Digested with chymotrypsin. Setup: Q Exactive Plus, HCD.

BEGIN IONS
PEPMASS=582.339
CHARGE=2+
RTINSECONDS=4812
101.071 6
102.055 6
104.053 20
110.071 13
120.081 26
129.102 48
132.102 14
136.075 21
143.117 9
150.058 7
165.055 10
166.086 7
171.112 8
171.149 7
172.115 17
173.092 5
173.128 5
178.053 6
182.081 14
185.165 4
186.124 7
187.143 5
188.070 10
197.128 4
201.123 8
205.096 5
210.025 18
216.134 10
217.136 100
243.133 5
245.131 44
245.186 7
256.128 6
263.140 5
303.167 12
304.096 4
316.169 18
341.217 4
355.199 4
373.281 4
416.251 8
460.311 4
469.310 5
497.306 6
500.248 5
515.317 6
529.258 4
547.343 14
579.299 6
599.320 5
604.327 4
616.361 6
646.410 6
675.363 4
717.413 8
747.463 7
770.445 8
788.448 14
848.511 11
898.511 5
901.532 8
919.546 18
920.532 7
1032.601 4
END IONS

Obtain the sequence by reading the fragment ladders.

Precursor m/z 582.339 at 2+ works out to 1162.663 Da neutral mass.

From a start of water plus a proton (19.018), the y ions read from the C-terminal end:
y1 132.102: +113.084 = L/I
y2 245.186: +113.084 = L/I
y3 373.281: +128.095 = K
y4 460.311: +87.030 = S
y5 547.343: +87.032 = S
y6 646.410: +99.067 = V
y7 747.463: +101.053 = T
y8 848.511: +101.048 = T
y9 919.546: +71.035 = A
The gap from the last y ion to the whole peptide (MH+) is 244.12, which corresponds to perhaps F + P, or L/I + M (order unknown)

b-ion ladder, read starting at the N-terminus, from a single proton (1.007):
b2 245.131: +244.124 = perhaps F + P, or L/I + M (order unknown)
b3 316.169: +71.038 = A

Result: (244.124 Da)ATTVSSKLL, incomplete where a mass is shown. L stands for leucine or isoleucine, which have the same mass.

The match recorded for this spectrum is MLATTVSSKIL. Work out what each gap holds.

The gap of 244.124 is ML, calculated 244.125.
Peptide mass: 1162.663 Da (calculated).

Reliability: very high
Fragment matches: imm M 104.053; y(1) 132.102; internal-AT 173.092; internal-TV-CO 173.128; internal-TV 201.123; internal-SK 216.134; a(2) 217.136; b(2) 245.131; y(2) 245.186; internal-SSK 303.167; b(3) 316.169; y(3) 373.281; y(8)-NH3^2+ 416.251; y(4) 460.311; b(5)-H2O 500.248; y(5) 547.343; b(6)-H2O 599.320; y(6) 646.410; y(7) 747.463; y(8) 848.511; y(9)-H2O 901.532; y(9) 919.546